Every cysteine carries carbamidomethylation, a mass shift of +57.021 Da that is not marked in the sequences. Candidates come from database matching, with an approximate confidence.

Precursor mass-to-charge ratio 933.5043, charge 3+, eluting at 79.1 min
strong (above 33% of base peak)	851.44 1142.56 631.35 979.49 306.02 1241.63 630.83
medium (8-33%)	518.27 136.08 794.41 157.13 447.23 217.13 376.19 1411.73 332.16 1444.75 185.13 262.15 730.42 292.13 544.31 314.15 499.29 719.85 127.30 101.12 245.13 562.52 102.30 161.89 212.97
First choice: ALPFSLVSMLVTQGLVYQGYLAANSR, 90%
Modified residues: none; Chemical formula: C128H204N32O36S; Theoretical neutral mass: 2797.4837 Da; Precursor mass error: +2.6 ppm; Share of listed intensity explained: 75%; Protein match: OCIA domain-containing protein 2 (OCIAD2, Q56VL3); Residues: 55-80; Species: Homo sapiens; Observed mass: 2797.491 Da; Order taken from the database: A1-L2, P3-Q13, G14-L15, S25-R26
What each peak is:
262.15	y2
376.19	y3
447.23	y4
518.27	y5
631.35	y6
794.41	y7
851.44	y8
979.49	y9
1142.56	y10
1241.63	y11
1411.73	y13
185.13	b2
157.13	a2
217.13	internal PF-28
245.13	internal PF
292.13	internal YQ
314.15	internal PFS-18
332.16	internal PFS
544.31	internal PFSLV
136.08	imm(Y)

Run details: Source organism: Homo sapiens. Recorded for this sample: run type: fraction series; material: kidney cortex biopsy, pooled; fraction: gel slice 21. Proteolysis was carried out with trypsin. Which instrument? Q Exactive HF.